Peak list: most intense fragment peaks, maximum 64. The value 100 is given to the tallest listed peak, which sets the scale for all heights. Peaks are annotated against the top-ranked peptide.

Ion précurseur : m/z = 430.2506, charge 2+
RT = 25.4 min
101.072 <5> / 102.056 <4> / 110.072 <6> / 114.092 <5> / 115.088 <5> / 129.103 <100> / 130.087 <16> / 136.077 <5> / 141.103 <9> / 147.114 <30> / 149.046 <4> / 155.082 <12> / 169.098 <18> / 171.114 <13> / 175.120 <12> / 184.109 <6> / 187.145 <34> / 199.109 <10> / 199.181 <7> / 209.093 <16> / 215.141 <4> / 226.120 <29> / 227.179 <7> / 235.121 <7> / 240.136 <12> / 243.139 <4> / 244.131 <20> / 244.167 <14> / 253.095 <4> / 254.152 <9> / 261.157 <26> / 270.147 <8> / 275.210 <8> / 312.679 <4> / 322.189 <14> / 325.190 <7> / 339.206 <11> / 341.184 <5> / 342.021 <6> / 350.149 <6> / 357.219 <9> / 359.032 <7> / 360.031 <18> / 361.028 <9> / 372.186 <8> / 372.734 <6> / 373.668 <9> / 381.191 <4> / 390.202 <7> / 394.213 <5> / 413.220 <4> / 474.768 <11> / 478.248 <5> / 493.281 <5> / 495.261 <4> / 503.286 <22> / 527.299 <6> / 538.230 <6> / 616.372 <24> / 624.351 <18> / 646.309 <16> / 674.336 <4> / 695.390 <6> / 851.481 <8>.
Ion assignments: 147.114 [y1], 261.157 [y2], 390.202 [y3], 503.286 [y4], 616.372 [y5], 372.734 [y6 2+], 244.131 [b2], 357.219 [b3], 129.103 [y1-H2O], 130.087 [y1-NH3], 243.139 [y4-H2O 2+], 226.120 [b2-H2O], 339.206 [b3-H2O], 102.056 [E immonium]
Best candidate: DKLLENK [99%]
Error: +6.5 ppm; Explained intensity: 41%; Cleavages seen: 6 of 6; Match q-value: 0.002; Measured neutral mass: 858.487 Da

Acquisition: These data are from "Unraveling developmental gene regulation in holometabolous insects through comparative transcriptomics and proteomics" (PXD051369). Biological source: Bombyx mori. The sample: material: whole animal; time: egg, freshly laid (white); stage: egg. The digestion used trypsin. The mass spectrometer used was Orbitrap Exploris 480, with HCD as the fragmentation method.